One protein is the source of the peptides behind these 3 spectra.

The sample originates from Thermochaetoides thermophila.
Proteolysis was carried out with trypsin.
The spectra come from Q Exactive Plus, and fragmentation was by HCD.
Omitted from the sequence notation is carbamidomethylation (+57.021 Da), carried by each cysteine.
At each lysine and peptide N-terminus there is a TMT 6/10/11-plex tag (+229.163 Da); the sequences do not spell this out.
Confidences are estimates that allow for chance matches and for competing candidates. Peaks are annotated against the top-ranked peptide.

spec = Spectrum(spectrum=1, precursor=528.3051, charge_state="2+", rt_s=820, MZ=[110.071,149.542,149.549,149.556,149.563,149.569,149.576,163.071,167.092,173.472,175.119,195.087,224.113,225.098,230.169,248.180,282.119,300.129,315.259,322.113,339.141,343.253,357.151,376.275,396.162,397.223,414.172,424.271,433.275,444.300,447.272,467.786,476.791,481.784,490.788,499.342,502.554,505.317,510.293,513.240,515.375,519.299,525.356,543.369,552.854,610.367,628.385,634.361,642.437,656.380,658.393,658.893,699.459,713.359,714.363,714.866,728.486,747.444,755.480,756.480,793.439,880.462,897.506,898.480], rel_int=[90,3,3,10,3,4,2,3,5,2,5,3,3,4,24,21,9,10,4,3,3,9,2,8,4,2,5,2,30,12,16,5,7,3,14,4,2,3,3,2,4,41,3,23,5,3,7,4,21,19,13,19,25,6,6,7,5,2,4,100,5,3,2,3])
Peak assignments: 163.071 -> y2+ | 300.129 -> y3+ | 357.151 -> y4+ | 414.172 -> y5+ | 513.240 -> y6+ | 713.359 -> y8+ | 343.253 -> b1+ | 444.300 -> b2+ | 543.369 -> b3+ | 642.437 -> b4+ | 699.459 -> b5+ | 756.480 -> b6+ | 447.272 -> b7++ | 490.788 -> b8++ | 282.119 -> y3-H2O+ | 339.141 -> y4-H2O+ | 396.162 -> y5-H2O+ | 525.356 -> b3-H2O+ | 481.784 -> b8-H2O++ | 315.259 -> a1+ | 515.375 -> a3+ | 728.486 -> a6+ | 519.299 -> prec-H2O++ | 167.092 -> internal-GH-CO | 195.087 -> internal-GH | 225.098 -> internal-HS | 110.071 -> Imm-H | 230.169 -> cleaved tag
Best hit: ITVVGGHSG (confidence 99%)

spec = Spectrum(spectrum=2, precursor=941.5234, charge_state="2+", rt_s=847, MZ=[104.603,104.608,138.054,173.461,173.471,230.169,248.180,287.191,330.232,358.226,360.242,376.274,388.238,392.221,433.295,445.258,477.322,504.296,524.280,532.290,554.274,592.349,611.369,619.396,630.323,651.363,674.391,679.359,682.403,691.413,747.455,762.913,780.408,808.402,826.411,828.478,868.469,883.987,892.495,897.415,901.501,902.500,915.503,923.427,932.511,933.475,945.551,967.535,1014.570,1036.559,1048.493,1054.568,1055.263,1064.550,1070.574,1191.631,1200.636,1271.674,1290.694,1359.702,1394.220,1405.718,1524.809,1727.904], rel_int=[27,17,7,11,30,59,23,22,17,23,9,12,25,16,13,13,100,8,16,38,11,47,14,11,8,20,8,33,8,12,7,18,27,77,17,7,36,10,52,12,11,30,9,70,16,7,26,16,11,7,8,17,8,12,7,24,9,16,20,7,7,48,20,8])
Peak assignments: 376.274 -> y1+ | 477.322 -> y2+ | 592.349 -> y3+ | 691.413 -> y4+ | 828.478 -> y5+ | 915.503 -> y6+ | 1014.570 -> y7+ | 1200.636 -> y9+ | 1271.674 -> y10+ | 1524.809 -> y13+ | 762.913 -> y13++ | 287.191 -> b1+ | 358.226 -> b2+ | 611.369 -> b5+ | 682.403 -> b6+ | 868.469 -> b8+ | 967.535 -> b9+ | 1054.568 -> b10+ | 1191.631 -> b11+ | 1290.694 -> b12+ | 1405.718 -> b13+ | 674.391 -> y4-NH3+ | 1036.559 -> b10-H2O+ | 330.232 -> a2+ | 932.511 -> prec-H2O++ | 230.169 -> cleaved tag
Best hit: GAPGVAADVSHVN[Deamidated]TK (confidence 99%)

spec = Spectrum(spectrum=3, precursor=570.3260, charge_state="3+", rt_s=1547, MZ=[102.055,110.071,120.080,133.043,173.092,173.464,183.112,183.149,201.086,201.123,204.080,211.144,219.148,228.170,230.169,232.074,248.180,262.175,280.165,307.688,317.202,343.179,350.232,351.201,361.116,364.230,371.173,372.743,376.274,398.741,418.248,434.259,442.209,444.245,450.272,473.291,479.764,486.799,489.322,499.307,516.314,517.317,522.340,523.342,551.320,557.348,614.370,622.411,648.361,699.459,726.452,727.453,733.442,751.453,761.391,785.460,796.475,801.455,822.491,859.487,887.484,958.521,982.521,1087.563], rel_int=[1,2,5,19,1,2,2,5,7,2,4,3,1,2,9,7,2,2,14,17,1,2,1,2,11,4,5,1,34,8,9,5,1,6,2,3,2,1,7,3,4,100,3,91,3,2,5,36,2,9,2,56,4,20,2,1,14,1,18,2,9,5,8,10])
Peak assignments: 376.274 -> y1+ | 523.342 -> y2+ | 262.175 -> y2++ | 622.411 -> y3+ | 751.453 -> y4+ | 822.491 -> y5+ | 982.521 -> y6+ | 317.202 -> b1+ | 418.248 -> b2+ | 517.317 -> b3+ | 614.370 -> b4+ | 727.453 -> b5+ | 887.484 -> b6+ | 958.521 -> b7+ | 1087.563 -> b8+ | 733.442 -> y4-H2O+ | 499.307 -> b3-H2O+ | 489.322 -> a3+ | 699.459 -> a5+ | 859.487 -> a6+ | 173.092 -> internal-AE-CO | 183.112 -> internal-TV-H2O | 183.149 -> internal-PI-CO | 201.086 -> internal-AE | 201.123 -> internal-TV | 204.080 -> internal-CA-CO | 211.144 -> internal-PI | 232.074 -> internal-CA | 361.116 -> internal-CAE | 371.173 -> internal-PIC | 442.209 -> internal-PICA | 102.055 -> Imm-E | 120.080 -> Imm-F | 133.043 -> Imm-C(cam) | 230.169 -> cleaved tag
Best hit: STVPICAEVFK (confidence 99%)

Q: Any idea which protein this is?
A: Malate dehydrogenase (CTHT_0032190, G0S4Z3, Chaetomium thermophilum).

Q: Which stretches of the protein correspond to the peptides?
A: GAPGVAADVSHVNTK (55-69), STVPICAEVFK (142-152), ITVVGGHSG (190-198).

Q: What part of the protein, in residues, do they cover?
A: Of the 336 residues in the protein, the peptides cover 35, or 10%.